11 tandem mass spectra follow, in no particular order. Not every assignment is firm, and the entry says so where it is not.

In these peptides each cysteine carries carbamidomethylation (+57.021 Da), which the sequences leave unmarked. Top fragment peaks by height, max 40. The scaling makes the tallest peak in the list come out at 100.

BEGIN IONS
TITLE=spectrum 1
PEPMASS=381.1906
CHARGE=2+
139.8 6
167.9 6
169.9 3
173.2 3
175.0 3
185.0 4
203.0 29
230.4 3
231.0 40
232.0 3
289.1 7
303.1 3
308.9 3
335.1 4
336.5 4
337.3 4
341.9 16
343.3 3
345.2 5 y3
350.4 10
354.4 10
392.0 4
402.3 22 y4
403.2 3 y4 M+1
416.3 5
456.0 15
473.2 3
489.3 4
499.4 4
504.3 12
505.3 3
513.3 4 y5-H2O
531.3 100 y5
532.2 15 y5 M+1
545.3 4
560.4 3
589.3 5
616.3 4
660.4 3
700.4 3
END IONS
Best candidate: (ac)-EGEGIGR at M+2
Assignment confidence: 99%
Modified residues: acetylation on the N-terminus; Calculated monoisotopic mass: 758.3559 Da; Bonds covered: 3 of 6; Measured neutral mass: 760.367 Da (M+2 peak)

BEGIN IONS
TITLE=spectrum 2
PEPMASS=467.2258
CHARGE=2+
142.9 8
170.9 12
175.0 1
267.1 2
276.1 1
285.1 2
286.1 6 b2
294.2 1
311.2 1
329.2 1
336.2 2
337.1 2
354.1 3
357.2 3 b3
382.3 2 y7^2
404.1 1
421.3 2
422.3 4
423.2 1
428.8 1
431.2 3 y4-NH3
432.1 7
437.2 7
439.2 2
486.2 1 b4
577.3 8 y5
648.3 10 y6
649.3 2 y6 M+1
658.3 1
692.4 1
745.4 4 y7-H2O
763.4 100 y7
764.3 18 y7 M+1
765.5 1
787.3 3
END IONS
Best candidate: K(ac)DAEAMAR
Assignment confidence: 70%
Close rivals: (ac)-KDAEAMAR (30%)
Measured neutral mass: 932.437 Da

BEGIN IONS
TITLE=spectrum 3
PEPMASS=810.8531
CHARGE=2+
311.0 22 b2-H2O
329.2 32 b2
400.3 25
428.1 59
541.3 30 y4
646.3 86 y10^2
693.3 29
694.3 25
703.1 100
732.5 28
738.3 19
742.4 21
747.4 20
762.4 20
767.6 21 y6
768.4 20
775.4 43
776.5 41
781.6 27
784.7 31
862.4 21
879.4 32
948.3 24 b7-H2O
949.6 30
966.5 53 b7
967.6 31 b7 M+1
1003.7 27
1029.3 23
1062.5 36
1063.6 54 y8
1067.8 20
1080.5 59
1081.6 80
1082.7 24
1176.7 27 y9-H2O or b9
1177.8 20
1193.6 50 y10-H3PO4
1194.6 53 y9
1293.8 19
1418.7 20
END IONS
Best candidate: M(ox)T(ph)PMDT(ph)LLPIRR at M+1
Assignment confidence: 98%
Modified residues: oxidation on M1, phosphorylation on T2 and phosphorylation on T6; Calculated monoisotopic mass: 1618.7014 Da; Bonds covered: 6 of 11; Measured neutral mass: 1619.692 Da (M+1 peak)

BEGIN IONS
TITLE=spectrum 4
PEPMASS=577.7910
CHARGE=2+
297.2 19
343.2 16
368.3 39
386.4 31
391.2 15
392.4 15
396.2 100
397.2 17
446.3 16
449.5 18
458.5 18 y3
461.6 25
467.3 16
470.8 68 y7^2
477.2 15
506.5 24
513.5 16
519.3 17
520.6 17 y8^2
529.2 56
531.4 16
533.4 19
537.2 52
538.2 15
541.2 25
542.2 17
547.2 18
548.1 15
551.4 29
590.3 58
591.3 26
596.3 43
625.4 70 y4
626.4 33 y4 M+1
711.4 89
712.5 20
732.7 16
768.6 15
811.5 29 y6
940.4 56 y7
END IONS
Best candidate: IVEEGS(ph)K(ac)VK(ac) at M+2
Assignment confidence: 95%
Modified residues: phosphorylation on S6, acetylation on K7 and acetylation on K9; Calculated monoisotopic mass: 1151.5475 Da; Bonds covered: 5 of 8; Measured neutral mass: 1153.567 Da (M+2 peak)

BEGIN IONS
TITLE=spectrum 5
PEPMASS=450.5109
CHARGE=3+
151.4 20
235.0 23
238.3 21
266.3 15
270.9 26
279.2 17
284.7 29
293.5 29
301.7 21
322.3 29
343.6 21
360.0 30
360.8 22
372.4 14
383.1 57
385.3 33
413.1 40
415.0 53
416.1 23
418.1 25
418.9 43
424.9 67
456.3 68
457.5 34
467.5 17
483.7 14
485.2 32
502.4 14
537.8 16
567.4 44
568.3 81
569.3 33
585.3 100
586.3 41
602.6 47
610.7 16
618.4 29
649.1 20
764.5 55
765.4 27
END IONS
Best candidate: no confident match
Measured neutral mass: 1348.511 Da

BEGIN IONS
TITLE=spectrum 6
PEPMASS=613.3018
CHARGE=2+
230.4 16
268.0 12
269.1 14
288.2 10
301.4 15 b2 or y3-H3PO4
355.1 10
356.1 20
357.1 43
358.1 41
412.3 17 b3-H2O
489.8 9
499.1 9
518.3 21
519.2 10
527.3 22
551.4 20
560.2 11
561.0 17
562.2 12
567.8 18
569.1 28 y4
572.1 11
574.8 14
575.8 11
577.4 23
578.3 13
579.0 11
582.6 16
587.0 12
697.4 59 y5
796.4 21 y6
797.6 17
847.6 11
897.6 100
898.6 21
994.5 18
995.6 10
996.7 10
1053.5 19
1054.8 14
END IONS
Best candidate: NWEVKK(ac)AT(ph)K
Assignment confidence: 55%
Close rivals: NWEVK(ac)KAT(ph)K (35%); NWEVKKAT(ph)K(ac) (10%)
Measured neutral mass: 1224.589 Da

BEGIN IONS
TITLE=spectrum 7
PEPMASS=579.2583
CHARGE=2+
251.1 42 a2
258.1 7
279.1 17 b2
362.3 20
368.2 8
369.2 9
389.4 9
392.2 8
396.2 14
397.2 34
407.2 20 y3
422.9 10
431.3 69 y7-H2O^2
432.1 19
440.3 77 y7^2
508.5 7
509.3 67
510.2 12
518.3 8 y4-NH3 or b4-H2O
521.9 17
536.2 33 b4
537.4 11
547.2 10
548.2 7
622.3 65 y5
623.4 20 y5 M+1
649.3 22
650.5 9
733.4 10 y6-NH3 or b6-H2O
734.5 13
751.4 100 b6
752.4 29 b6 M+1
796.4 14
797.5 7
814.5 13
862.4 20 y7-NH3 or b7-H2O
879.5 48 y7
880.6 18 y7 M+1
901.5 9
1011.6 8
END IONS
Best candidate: MM(ox)EQSKEKM
Assignment confidence: 65%
Close rivals: M(ox)MEQSKEKM (30%)
Measured neutral mass: 1156.502 Da

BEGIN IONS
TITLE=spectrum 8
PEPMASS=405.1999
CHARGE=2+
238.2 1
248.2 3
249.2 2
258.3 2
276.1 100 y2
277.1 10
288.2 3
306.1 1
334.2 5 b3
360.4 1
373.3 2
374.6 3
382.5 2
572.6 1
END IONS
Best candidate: (ac)-SFGAQTR at M+1
Assignment confidence: 95%
Modified residues: acetylation on the N-terminus; Calculated monoisotopic mass: 807.3875 Da; Bonds covered: 2 of 6; Measured neutral mass: 808.385 Da (M+1 peak)

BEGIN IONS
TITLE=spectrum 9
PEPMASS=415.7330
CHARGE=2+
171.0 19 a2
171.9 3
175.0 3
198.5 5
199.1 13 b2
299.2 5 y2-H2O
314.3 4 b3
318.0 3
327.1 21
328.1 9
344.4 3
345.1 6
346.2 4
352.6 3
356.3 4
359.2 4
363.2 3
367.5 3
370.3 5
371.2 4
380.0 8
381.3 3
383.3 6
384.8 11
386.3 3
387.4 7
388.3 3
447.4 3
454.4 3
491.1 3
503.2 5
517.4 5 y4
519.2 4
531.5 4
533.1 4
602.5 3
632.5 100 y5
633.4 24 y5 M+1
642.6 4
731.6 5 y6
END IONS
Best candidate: VVDAEK(ac)K
Assignment confidence: 60%
Close rivals: VVDAEKK(ac) (35%)
Measured neutral mass: 829.451 Da

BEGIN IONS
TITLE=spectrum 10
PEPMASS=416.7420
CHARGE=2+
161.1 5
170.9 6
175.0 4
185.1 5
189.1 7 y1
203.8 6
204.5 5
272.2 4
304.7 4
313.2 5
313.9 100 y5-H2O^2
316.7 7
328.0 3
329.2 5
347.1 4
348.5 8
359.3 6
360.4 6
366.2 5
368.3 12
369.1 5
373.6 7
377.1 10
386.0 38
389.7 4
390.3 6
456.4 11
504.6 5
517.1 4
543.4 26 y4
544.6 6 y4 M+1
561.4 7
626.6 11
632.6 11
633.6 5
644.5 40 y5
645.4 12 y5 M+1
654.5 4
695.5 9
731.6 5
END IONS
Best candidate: VSTRTPK(ac) at M+2
Assignment confidence: 95%
Modified residues: acetylation on K7; Calculated monoisotopic mass: 829.4658 Da; Bonds covered: 3 of 6; Measured neutral mass: 831.469 Da (M+2 peak)

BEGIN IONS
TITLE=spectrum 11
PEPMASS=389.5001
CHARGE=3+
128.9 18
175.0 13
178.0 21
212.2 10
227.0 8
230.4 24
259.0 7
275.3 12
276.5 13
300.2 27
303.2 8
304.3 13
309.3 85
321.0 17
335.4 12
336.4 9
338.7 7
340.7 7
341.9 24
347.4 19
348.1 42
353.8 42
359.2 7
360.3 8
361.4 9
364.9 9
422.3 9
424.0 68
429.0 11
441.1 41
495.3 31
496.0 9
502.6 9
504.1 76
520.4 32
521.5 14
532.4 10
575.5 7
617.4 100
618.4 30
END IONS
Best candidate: none found
Measured neutral mass: 1165.478 Da

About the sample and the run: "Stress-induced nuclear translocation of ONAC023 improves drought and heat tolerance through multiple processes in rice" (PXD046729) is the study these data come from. The sample was obtained from Oryza sativa. The study asks how the rice NAC transcription factor ONAC023 is moved into the nucleus under drought and heat stress. Anti-FLAG immunoprecipitation followed by mass spectrometry was done on seedlings of a line overexpressing FLAG-tagged ONAC023 and on wild-type seedlings, after drought or heat stress, in two repeats, to find interacting proteins. Instrument for these spectra: LTQ Orbitrap Velos. Fragment m/z values are accurate only to about 0.5.